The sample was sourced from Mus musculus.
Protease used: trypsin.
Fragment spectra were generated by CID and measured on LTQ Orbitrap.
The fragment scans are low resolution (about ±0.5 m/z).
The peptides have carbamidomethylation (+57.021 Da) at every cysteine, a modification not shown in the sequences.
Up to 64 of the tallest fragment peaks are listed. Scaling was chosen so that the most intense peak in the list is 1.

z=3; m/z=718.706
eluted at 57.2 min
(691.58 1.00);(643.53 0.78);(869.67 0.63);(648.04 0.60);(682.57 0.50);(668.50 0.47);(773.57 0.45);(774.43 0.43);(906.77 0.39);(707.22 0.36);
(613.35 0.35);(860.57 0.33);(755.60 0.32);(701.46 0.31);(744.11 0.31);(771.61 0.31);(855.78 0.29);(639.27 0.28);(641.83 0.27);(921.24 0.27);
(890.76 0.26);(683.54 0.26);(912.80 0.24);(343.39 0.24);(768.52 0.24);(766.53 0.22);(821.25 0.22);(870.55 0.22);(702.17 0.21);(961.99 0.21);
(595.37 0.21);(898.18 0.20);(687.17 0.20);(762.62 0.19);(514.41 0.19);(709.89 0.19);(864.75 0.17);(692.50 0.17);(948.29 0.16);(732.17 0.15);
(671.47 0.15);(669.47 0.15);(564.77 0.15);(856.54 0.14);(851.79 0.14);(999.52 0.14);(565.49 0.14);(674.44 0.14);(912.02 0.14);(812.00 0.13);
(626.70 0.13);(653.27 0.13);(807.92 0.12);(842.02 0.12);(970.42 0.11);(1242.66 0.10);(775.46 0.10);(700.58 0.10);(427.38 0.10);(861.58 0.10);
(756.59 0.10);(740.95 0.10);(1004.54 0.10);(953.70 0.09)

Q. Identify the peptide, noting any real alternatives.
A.
#1 TLVLSCVSPDNVNSPEVPVK	high, 99%

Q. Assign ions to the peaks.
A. 343.39 (y(3)) | 668.50 (y(6)) | 755.60 (y(7)) | 869.67 (y(8)) | 648.04 (y(12)^2) | 691.58 (y(13)^2) | 740.95 (y(14)^2) | 821.25 (y(15)^2) | 864.75 (y(16)^2) | 921.24 (y(17)^2) | 427.38 (b(4)) | 514.41 (b(5)) | 674.44 (b(6)) | 773.57 (b(7)) | 860.57 (b(8)) | 643.53 (b(12)^2) | 700.58 (b(13)^2) | 744.11 (b(14)^2) | 906.77 (b(17)^2) | 1004.54 (b(19)^2) | 732.17 (y(14)-H2O^2) | 669.47 (y(6)+i) | 756.59 (y(7)+i) | 861.58 (b(8)+i) | 870.55 (y(8)+i)

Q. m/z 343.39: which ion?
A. The m/z 343.39 peak is y(3), meaning the last 3 residues (PVK), charge 1+.

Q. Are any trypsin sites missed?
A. None.

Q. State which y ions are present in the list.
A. y3, y6, y7, y8, y12, y13, y14, y15, y16 and y17.